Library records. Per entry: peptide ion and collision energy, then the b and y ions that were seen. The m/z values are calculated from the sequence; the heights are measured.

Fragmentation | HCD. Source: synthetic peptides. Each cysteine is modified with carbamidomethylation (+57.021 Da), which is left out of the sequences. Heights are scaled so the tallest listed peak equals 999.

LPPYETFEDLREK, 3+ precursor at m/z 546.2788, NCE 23
211.144 150 b_2
273.174 20 y_4²⁺
545.341 10 y_4
665.320 20 y_10²⁺
713.846 999 y_11²⁺
762.372 140 y_12²⁺

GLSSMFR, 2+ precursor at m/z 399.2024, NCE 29
171.113 180 b_2
175.119 110 y_1
258.145 10 b_3
322.187 70 y_2
453.228 130 y_3
540.260 190 y_4
627.292 999 y_5

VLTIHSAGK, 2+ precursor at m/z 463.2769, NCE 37
147.113 220 y_1
204.134 280 y_2
213.160 559 b_2
250.135 200 y_5²⁺
275.171 270 y_3
306.677 90 y_6²⁺
314.207 150 b_3
357.201 140 y_7²⁺
362.203 949 y_4
413.743 100 y_8²⁺
499.262 999 y_5
564.350 10 b_5
612.346 240 y_6
713.394 549 y_7
826.478 130 y_8

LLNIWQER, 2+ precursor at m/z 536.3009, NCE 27
175.119 40 y_1
227.175 380 b_2
304.162 50 y_2
341.218 390 b_3
366.195 10 y_5²⁺
423.217 40 y_6²⁺
432.220 160 y_3
454.302 60 b_4
479.759 50 y_7²⁺
618.299 749 y_4
640.382 10 b_5
731.383 250 y_5
845.426 999 y_6
958.510 90 y_7